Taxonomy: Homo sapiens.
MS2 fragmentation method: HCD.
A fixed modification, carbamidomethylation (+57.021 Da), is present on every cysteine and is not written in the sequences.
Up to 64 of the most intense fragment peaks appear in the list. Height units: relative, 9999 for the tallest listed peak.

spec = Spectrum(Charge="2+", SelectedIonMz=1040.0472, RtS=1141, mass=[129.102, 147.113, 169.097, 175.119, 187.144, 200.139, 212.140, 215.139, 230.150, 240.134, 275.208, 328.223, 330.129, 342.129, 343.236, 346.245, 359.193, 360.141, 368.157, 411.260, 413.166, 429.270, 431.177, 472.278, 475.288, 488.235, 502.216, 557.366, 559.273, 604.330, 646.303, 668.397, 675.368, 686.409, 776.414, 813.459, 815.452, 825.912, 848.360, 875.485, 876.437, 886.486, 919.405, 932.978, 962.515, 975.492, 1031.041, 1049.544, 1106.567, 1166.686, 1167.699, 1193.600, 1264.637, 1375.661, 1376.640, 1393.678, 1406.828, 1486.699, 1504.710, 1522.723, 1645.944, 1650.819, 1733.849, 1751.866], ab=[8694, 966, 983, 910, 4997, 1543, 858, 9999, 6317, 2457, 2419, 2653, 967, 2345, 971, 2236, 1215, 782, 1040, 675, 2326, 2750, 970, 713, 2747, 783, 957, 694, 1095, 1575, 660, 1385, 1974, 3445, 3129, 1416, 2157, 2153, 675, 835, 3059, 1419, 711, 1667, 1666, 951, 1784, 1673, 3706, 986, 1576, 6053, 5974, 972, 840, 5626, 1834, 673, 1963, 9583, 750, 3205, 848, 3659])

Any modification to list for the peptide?
No, there is none to report.

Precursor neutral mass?
In daltons, 2078.080, from (m/z − 1.00728) × 2.

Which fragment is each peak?
129.10	y1-H2O
147.11	y1
187.14	a2
200.14	int(AK)
212.14	int(TK-H2O)
215.14	b2
230.15	int(TK)
275.21	y2
328.22	b3
330.13	int(EEA)
343.24	int(ITK)
346.25	y3
359.19	int(TKE)
411.26	b4-H2O
429.27	b4
431.18	int(TAEE)
472.28	int(ITKE)
475.29	y4
488.24	int(TKEE)
557.37	b5
604.33	y5
668.40	b6-H2O
675.37	y6
686.41	b6
776.41	y7
815.45	b7
825.91	y16++
875.49	y8
876.44	y17++
886.49	b8
932.98	y18++
962.52	y9
1031.04	p-H2O++
1049.54	y10
1106.57	y11
1193.60	y12
1264.64	y13
1375.66	y14-H2O
1393.68	y14
1504.71	y15-H2O
1522.72	y15
1650.82	y16
1733.85	b17
1751.87	y17

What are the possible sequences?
{"TLITKEEASGSSVTAEEAKK": "99%"}